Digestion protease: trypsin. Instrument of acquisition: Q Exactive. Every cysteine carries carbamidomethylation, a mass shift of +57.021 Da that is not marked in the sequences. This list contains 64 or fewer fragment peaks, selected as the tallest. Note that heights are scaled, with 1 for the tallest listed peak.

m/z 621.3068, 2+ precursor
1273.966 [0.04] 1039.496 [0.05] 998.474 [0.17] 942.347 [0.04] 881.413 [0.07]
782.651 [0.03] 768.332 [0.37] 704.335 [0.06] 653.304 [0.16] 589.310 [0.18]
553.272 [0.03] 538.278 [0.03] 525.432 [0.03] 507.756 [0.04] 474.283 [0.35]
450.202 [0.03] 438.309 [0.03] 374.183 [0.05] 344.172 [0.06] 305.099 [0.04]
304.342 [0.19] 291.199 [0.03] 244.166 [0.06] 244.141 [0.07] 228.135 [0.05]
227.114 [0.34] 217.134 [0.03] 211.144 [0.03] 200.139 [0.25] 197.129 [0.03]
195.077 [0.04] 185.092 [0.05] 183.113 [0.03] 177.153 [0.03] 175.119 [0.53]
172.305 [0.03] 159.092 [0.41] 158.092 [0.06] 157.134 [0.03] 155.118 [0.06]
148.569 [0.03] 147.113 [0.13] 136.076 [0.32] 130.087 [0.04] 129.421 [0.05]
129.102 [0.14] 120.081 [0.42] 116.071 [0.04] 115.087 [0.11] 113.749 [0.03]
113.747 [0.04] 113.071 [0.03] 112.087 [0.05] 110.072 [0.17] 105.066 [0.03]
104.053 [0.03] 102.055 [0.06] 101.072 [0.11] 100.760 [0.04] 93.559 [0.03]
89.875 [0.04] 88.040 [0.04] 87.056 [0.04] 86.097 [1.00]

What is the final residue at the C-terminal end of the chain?
Arginine [R].

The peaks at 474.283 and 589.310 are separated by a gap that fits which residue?
Observed 115.027, residue mass 115.027, matched to aspartate (D).

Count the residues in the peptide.
Residue count: 9.

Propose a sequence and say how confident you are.
SRFFDDLWR - 99%

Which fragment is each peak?
175.12 = y1+; 474.28 = y3+; 589.31 = y4+; 704.34 = y5+; 998.47 = y7+; 244.14 = b2+; 538.28 = b4+; 653.30 = b5+; 768.33 = b6+; 881.41 = b7+; 158.09 = y1-NH3+; 344.17 = y2-NH3+; 227.11 = b2-NH3+; 374.18 = b3-NH3+; 86.10 = imm L/I; 88.04 = imm D; 112.09 = imm R-NH3; 120.08 = imm F; 159.09 = imm W

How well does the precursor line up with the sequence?
Theoretical m/z = 621.3067, thus error = +0.1 ppm.

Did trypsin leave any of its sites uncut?
Yes; the enzyme missed 1, after R2.

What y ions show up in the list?
y1, y3, y4, y5 and y7.

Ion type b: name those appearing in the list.
b2, b4, b5, b6 and b7.